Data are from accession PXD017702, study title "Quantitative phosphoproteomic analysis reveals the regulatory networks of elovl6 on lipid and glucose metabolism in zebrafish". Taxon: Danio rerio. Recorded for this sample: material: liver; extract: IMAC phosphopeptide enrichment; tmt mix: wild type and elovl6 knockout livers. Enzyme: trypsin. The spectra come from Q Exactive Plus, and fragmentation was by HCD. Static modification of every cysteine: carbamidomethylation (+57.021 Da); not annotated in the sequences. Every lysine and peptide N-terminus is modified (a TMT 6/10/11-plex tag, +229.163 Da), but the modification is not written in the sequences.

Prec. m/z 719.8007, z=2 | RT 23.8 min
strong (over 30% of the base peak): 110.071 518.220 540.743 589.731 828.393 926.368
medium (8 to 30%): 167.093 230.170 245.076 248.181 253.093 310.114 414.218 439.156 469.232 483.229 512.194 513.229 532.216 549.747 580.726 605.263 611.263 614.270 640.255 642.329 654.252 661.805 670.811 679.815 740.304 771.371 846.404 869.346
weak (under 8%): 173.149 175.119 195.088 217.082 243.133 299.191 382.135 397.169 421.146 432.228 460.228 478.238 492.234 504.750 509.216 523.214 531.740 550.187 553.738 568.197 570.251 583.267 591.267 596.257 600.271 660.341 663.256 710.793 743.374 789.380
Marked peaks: y4 513.229; y5 +G 570.251; b1 +S[+79.9663] 397.169; b2 +D 512.194; b3 +V 611.263; b4 +E 740.304; b5 +E 869.346; b6 +G 926.368; b7++ +H 532.216; b8++ +D 589.731; b9++ +E 654.252; y2-H2O 243.133; b2-H3PO4 414.218; b4-H3PO4 642.329; b5-H3PO4 771.371; b6-H3PO4 828.393; b7-H3PO4++ 483.229; b7-H2O++ 523.214; b8-H3PO4++ 540.743; b8-H2O++ 580.726; b9-H3PO4++ 605.263; a3 583.267; precursor-H3PO4++ 670.811; precursor-H2O++ 710.793; internal GH-CO 167.093; internal GH 195.088; internal DE-CO 217.082; internal DE 245.076; internal HD 253.093; internal GHD 310.114; internal HDE 382.135; internal EGHD 439.156; imm. H 110.071; whole tag 230.170
Candidates, best first:
1) S[+79.9663]DVEEGHDEL, 99%
Modifications: phosphorylation on S1 | Formula: C53[13C]4H89N13[15N]O27P | Theoretical neutral mass: 1437.5864 Da | Precursor error: +0.3 ppm | Explained intensity: 72% | Bonds covered: 9 of 9 | Species: Danio rerio | Stretches of unproven order: none